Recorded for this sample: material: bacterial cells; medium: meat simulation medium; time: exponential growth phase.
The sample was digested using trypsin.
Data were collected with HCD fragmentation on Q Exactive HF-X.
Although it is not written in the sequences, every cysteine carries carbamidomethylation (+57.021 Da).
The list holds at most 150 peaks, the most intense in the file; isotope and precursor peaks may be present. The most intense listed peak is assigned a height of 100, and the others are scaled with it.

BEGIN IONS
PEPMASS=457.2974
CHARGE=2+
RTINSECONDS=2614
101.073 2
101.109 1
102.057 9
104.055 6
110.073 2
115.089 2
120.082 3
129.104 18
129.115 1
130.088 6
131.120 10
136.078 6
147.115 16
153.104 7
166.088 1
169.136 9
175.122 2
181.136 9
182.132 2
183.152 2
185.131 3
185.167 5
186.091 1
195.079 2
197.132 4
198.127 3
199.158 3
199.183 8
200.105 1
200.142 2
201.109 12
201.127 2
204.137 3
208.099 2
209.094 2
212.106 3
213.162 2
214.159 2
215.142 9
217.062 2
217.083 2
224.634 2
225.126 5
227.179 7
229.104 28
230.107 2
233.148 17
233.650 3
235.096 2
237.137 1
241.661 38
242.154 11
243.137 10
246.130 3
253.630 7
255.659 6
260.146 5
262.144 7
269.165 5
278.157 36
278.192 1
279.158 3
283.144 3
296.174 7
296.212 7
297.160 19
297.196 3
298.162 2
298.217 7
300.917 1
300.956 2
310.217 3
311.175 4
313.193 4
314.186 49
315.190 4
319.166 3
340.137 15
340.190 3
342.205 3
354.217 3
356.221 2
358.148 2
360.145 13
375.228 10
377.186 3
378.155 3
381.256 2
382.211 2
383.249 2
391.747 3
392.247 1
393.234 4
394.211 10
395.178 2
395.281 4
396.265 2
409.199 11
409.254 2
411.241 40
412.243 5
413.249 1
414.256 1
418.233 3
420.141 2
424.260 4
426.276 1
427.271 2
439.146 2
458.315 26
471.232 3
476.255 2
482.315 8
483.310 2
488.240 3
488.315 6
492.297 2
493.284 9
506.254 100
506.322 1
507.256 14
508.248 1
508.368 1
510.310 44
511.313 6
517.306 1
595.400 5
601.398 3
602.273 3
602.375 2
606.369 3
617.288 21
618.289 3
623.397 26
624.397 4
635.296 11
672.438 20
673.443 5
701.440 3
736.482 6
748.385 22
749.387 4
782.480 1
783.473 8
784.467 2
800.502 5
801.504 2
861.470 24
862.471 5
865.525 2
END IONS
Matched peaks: 147.115 y1 | 262.144 y2 | 375.228 y3 | 488.315 y4 | 601.398 y5 | 672.438 y6 | 800.502 y7 | 242.154 b2 | 313.193 b3 | 426.276 b4 | 129.104 y1-H2O | 130.088 y1-NH3 | 782.480 y7-H2O | 783.473 y7-NH3 | 391.747 y7-H2O++ | 225.126 b2-NH3 | 409.254 b4-NH3 | 214.159 a2 | 101.073 imm(Q) | 101.109 imm(K) | 392.247 y7-H2O++ 13C | 673.443 y6 13C | 801.504 y7 13C
Assignment: IQAIILDK (prob. 90%)
Calculated mass: 912.5644 Da
Mass error: +17.3 ppm
Further peaks fit a co-eluting peptide: KANPVILEPMMK/3 at m/z 457.60, with 200.142 b2 | 278.157 y2 | 314.186 b3 | 409.199 y3 | 411.241 b4 | 506.254 y4 | 510.310 b5 | 623.397 b6 | 635.296 y5 | 736.482 b7 | 748.385 y6 | 861.470 y7 | 865.525 b8